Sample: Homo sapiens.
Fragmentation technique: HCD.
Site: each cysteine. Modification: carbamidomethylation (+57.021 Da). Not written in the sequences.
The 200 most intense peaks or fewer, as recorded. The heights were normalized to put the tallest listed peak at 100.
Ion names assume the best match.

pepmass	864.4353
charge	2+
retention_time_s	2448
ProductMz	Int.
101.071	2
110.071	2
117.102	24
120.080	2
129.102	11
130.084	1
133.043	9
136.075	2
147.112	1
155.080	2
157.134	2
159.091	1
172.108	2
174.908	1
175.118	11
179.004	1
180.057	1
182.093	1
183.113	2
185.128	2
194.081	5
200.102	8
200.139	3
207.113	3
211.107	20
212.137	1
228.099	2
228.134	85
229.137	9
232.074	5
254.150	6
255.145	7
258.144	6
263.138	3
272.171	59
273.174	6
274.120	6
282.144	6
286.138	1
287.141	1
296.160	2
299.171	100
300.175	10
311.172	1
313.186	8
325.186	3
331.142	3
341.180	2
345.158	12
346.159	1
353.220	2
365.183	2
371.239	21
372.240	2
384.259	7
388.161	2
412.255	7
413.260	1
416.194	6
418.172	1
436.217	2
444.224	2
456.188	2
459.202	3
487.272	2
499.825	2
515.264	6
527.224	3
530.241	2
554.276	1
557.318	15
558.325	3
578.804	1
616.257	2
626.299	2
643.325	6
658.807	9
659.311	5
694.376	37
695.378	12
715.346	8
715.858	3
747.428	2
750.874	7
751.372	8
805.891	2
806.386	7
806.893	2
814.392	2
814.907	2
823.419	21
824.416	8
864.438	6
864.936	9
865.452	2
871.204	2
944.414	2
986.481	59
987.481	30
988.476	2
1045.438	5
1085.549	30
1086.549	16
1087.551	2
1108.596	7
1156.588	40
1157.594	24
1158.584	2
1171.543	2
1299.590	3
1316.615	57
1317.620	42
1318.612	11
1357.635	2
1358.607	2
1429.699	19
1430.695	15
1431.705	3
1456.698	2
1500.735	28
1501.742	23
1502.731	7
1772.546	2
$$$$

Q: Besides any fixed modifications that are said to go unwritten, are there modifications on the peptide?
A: No, none.

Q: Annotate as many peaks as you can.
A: immonium Q = 101.07, immonium H = 110.07, immonium C(cam) = 133.04, immonium Y = 136.08, int. AL-CO = 157.13, immonium W = 159.09, int. QA-CO = 172.11, y1+ = 175.12, int. AL = 185.13, int. QA = 200.10, a2+ = 200.14, b2-NH3+ = 211.11, b2+ = 228.13, b2+ isotope = 229.14, int. CA = 232.07, y2-NH3+ = 255.15, int. VY = 263.14, y2+ = 272.17, y2+ isotope = 273.17, int. LC = 274.12, b3-NH3+ = 282.14, b3+ = 299.17, b3+ isotope = 300.18, int. QAL = 313.19, int. CAV = 331.14, int. ALC = 345.16, int. ALC isotope = 346.16, y3+ = 371.24, y3+ isotope = 372.24, a4+ = 384.26, b4+ = 412.26, b4+ isotope = 413.26, int. ALCA = 416.19, int. LCAV = 444.22, b5-H2O+ = 554.28, y4+ = 557.32, y4+ isotope = 558.33, b6-NH3+ = 626.30, b6+ = 643.33, y10++ = 658.81, y10++ isotope = 659.31, y5+ = 694.38, y5+ isotope = 695.38, y12++ = 750.87, y12++ isotope = 751.37, y13-H2O++ = 805.89, y6-NH3+ = 806.39, y13++ = 814.91, y6+ = 823.42, y6+ isotope = 824.42, prec++ = 864.44, prec++ isotope = 864.94, y7+ = 986.48, y7+ isotope = 987.48, y7+ 2nd isotope = 988.48, y8+ = 1085.55, y8+ isotope = 1086.55, y8+ 2nd isotope = 1087.55, y9+ = 1156.59, y9+ isotope = 1157.59, b10+ = 1171.54, y10-NH3+ = 1299.59, y10+ = 1316.62, y10+ isotope = 1317.62, y10+ 2nd isotope = 1318.61, b11+ = 1357.64, y11+ = 1429.70, y11+ isotope = 1430.70, y11+ 2nd isotope = 1431.71, b12+ = 1456.70, y12+ = 1500.74, y12+ isotope = 1501.74

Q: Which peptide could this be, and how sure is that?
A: VQALCAVYEHWVPR (confidence 0.99)

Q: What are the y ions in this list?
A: y1, y2, y3, y4, y5, y6, y7, y8, y9, y10, y11, y12 and y13.

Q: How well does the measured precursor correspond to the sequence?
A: The theoretical m/z is 864.4379, which gives an error of -3.1 ppm.

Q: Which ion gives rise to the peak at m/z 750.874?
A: The ion y12++ accounts for m/z 750.874: the last 12 residues (ALCAVYEHWVPR), charge 2+.

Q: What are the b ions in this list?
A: b2, b3, b4, b6, b10, b11 and b12.